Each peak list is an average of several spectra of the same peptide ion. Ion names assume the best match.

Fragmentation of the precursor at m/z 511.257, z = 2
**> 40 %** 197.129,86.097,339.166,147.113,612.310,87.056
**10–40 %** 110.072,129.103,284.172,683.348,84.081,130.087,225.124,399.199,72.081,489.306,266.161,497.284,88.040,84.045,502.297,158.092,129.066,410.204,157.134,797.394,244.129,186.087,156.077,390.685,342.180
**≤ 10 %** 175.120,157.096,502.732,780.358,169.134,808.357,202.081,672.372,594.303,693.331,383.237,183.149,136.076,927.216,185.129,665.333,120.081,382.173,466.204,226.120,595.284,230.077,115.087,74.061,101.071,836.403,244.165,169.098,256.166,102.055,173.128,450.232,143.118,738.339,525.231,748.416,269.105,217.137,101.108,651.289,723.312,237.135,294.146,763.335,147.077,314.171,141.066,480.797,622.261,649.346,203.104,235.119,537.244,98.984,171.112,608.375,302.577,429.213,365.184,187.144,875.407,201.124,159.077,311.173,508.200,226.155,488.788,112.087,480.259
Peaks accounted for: 72.08 -> V immonium; 84.05 -> a1; 84.08 -> K-NH3 immonium; 86.10 -> L/I immonium; 87.06 -> N immonium; 88.04 -> D immonium; 101.11 -> K immonium; 110.07 -> H immonium; 129.10 -> y1-H2O; 130.09 -> y1-NH3; 147.11 -> y1; 158.09 -> internal NA-CO; 186.09 -> internal NA; 197.13 -> a2; 202.08 -> internal DN-CO; 225.12 -> b2; 230.08 -> internal DN; 237.14 -> internal VH; 266.16 -> y2-H2O; 284.17 -> y2; 311.17 -> a3; 339.17 -> b3; 342.18 -> y6 2+; 383.24 -> y3; 390.69 -> y7-NH3 2+; 399.20 -> y7 2+; 410.20 -> b4; 466.20 -> internal DNVH; 480.26 -> y4-NH3; 497.28 -> y4; 508.20 -> b5-NH3; 525.23 -> b5; 594.30 -> y5-H2O; 595.28 -> y5-NH3; 612.31 -> y5; 665.33 -> y6-H2O; 683.35 -> y6; 738.34 -> b7; 780.36 -> y7-NH3; 797.39 -> y7; 875.41 -> b8
Proposed peptide: Q(-17.03)INADNVHK 99%
Modifications: cyclisation to pyroglutamate on Q1; Chemical formula: C43H68N14O15; Calculated mass: 1020.4989 Da; Intensity explained: 72%; Bonds covered: 7 of 8

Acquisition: Biological source: Escherichia coli. Fragmented by HCD.